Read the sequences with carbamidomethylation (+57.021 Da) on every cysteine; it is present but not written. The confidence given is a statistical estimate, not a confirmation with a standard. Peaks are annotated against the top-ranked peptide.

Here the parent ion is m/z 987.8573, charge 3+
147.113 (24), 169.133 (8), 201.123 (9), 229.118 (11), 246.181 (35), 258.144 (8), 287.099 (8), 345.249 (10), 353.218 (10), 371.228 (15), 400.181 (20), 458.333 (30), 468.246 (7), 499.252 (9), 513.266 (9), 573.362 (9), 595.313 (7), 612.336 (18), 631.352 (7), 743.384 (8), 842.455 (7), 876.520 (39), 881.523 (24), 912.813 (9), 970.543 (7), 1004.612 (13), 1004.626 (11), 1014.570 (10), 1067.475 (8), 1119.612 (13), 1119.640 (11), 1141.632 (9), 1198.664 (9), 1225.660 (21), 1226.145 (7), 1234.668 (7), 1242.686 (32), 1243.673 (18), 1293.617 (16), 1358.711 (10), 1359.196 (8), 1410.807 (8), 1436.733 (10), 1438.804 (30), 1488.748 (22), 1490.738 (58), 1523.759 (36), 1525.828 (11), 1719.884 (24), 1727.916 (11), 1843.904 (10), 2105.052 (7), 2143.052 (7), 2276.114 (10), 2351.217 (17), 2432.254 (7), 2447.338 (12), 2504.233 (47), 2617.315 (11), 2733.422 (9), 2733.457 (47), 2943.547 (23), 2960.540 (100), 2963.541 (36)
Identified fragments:
| m/z | ion |
|---|---|
| 147.113 | y1 |
| 201.123 | a2 |
| 229.118 | b2 |
| 246.181 | y2 |
| 258.144 | a3 |
| 287.099 | int(DGN) |
| 345.249 | y3 |
| 400.181 | b4 |
| 458.333 | y4 |
| 513.266 | b5 |
| 573.362 | y5 |
| 595.313 | b6-NH3 |
| 612.336 | b6 |
| 876.520 | y8 |
| 881.523 | b8 |
| 1004.612 | y9 |
| 1119.640 | y10 |
| 1141.632 | b10 |
| 1225.660 | b11-NH3 |
| 1234.668 | y11 |
| 1242.686 | b11 |
| 1410.807 | a13 |
| 1436.733 | y13 |
| 1438.804 | b13 |
| 1523.759 | y14 |
| 1525.828 | b14 |
| 1719.884 | y16 |
| 2143.052 | b20 |
| 2432.254 | y22-NH3 |
| 2504.233 | b23 |
| 2617.315 | b24 |
| 2733.457 | y25 |
Sequence: IDGNLVIRPYTPVSSDDDKGFVDLVVK [99%]
Modifications: none | Chemical formula: C133H213N33O43 | Calculated mass: 2960.5495 Da | Error: +0.2 ppm | Matched intensity: 54% | Backbone bonds with an ion: 19 of 26

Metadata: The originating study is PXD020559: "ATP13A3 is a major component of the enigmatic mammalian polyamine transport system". Taxon: Cricetulus griseus. Sample details: strain: CHO cells; material: cells; extract: membrane fraction. Protease: trypsin. Instrument used: Q Exactive HF. Fragment peaks have been charge-reduced to 1+ wherever their charge could be determined.